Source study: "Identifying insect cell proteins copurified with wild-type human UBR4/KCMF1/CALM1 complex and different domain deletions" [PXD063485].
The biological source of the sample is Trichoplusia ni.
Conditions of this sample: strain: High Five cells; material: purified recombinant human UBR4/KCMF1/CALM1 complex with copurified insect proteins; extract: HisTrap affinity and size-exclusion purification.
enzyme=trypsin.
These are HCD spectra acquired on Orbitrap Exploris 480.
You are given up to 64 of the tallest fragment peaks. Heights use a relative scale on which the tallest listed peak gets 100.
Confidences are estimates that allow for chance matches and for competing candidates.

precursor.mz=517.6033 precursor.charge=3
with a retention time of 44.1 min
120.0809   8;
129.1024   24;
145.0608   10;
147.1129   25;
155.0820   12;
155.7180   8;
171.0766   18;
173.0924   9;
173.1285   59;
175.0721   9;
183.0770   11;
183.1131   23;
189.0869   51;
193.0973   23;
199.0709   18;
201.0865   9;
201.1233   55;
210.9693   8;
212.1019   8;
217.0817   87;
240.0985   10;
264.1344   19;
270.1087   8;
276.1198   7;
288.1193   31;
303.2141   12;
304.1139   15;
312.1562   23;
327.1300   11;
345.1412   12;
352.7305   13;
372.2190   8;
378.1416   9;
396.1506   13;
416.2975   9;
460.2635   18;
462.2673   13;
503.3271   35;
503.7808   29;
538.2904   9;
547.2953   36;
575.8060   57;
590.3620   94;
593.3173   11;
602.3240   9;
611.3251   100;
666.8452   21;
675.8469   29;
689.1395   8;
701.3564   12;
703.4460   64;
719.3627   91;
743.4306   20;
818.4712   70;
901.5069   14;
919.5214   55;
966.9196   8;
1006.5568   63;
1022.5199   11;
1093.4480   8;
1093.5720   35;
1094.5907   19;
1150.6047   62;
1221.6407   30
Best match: ISEAGSSTDLSSLRK
Confidence: 99%
Mods: none; Chemical formula: C63H111N19O26; Monoisotopic mass: 1549.7948 Da; Precursor error: -4.3 ppm; Explained intensity: 83%; Bonds covered: 14 of 14; Protein match: Hsp90 co-chaperone Cdc37 (LOC113499391, A0A7E5W5A9); Taxon: Trichoplusia ni; Neutral mass: 1549.788 Da; Residues the ladder does not order: none
Assignments:
129.1024	y1-H2O
145.0608	internal GS
147.1129	y1
171.0766	internal ST-H2O
173.0924	internal EA-CO
173.1285	a2
175.0721	internal SS
183.0770	internal EA-H2O
183.1131	b2-H2O
189.0869	internal ST
199.0709	internal SE-H2O
201.0865	internal EA
201.1233	b2
217.0817	internal SE
270.1087	internal SEA-H2O
276.1198	internal SST
288.1193	internal SEA
303.2141	y2
304.1139	internal STD
312.1562	b3-H2O
345.1412	internal SEAG
416.2975	y3
460.2635	y8++
503.3271	y4
503.7808	y9++
538.2904	y10-H2O++
547.2953	y10++
575.8060	y11++
590.3620	y5
602.3240	y12-H2O++
611.3251	y12++
666.8452	y13-H2O++
675.8469	y13++
703.4460	y6
719.3627	y14++
818.4712	y7
901.5069	y8-H2O
919.5214	y8
1006.5568	y9
1150.6047	y11
1221.6407	y12